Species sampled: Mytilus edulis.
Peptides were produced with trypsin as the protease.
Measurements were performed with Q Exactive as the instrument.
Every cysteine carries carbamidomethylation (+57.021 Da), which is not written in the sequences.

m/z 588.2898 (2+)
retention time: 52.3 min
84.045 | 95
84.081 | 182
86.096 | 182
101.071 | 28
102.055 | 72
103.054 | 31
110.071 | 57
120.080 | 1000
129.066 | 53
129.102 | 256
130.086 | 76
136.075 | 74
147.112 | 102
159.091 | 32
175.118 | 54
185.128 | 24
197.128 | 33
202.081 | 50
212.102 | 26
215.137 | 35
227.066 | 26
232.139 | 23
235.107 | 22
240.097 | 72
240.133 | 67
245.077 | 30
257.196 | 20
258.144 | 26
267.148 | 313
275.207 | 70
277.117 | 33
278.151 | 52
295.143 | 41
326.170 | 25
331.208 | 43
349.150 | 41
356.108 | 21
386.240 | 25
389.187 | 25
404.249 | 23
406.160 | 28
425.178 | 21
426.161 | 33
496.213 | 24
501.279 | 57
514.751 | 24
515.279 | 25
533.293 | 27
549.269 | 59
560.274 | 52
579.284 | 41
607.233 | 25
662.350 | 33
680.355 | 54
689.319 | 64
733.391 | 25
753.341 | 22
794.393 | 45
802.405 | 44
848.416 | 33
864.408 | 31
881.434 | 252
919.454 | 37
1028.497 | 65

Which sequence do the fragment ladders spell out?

The precursor, m/z 588.2898 with charge state 2+, has neutral mass 1174.565 Da.

y ions: C-terminus first, starting mass water plus a proton (19.018):
y1 147.112: +128.094 = K
y2 275.207: +128.095 = K
y3 404.249: +129.042 = E
y4 533.293: +129.044 = E
y5 680.355: +147.062 = F
y6 794.393: +114.038 = N
y7 881.434: +87.041 = S
y8 1028.497: +147.063 = F
Going from the last y ion to the whole peptide (MH+): 147.08 = F

Reading the b ions from the N-terminus, with a proton (1.007) as the start:
b2 295.143: +294.136 = a gap consistent with F + F
b4 496.213: +201.070 = a gap that could be N + S

Assigned peptide FFSNFEEKK, theoretical mass 1174.566 Da.

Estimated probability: 0.99
Interpreted peaks: 120.080 (imm. F), 267.148 (y4(2+)), 129.102 (y1-H2O), 881.434 (y7), 84.081 (imm. K-NH3), 147.112 (y1), 84.045 (imm. E-H2O), 130.086 (y1-NH3), 102.055 (imm. E), 275.207 (y2), 1028.497 (y8), 680.355 (y5), 202.081 (internal-SN), 794.393 (y6), 579.284 (prec-H2O(2+)), 349.150 (internal-FSN), 295.143 (b2), 277.117 (internal-FE), 662.350 (y5-H2O), 864.408 (y7-NH3), 406.160 (internal-FEE), 533.293 (y4), 258.144 (y4-H2O(2+)), 386.240 (y3-H2O), 389.187 (y6-NH3(2+)), 515.279 (y4-H2O), 496.213 (b4), 514.751 (y8(2+)), 404.249 (y3), 235.107 (internal-FS), 257.196 (y2-H2O)